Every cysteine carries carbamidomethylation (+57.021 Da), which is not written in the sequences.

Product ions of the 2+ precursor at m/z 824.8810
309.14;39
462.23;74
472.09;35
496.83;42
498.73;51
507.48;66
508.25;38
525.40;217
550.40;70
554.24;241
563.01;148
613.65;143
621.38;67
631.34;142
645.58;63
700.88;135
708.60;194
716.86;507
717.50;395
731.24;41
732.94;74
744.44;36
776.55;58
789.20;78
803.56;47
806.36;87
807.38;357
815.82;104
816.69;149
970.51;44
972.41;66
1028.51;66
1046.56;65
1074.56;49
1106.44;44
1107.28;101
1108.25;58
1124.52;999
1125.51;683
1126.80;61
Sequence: TDGNHPGPAGTNGNPSR
Match confidence: 90%
Not ruled out: -
Modifications: none | Chemical formula: C65H101N25O26 | Calculated monoisotopic mass: 1647.7350 Da | Precursor mass error: +7.6 ppm | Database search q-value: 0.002 | Protein: Glycoside hydrolase family 16 protein (M408DRAFT_75317, A0A0C2WEJ9) | Position in protein: 332-348 | Organism: Serendipita vermifera | Stretches of unproven order: T1-D2, G3-N4, P6-G7, A9-R17
What each peak is: [(970.51, "y10"), (1124.52, "y12"), (563.01, "y12^2"), (631.34, "y13^2"), (716.86, "y15^2"), (525.40, "b5"), (776.55, "b8"), (1106.44, "y12-H2O"), (815.82, "p-H2O^2"), (816.69, "p-NH3^2"), (1125.51, "y12 13C")]

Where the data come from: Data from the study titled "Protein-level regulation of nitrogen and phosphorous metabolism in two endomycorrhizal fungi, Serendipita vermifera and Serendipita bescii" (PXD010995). Sample species: Serendipita vermifera MAFF 305830. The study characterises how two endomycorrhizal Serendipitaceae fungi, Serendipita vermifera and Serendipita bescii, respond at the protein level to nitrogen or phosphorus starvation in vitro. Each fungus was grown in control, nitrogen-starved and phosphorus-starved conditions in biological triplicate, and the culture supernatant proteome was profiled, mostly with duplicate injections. Recorded for this sample: method: 2D LC-MS/MS, LTQ Orbitrap. Proteins were subjected to digestion with trypsin. MS2 resolution: low (0.5 m/z tolerance).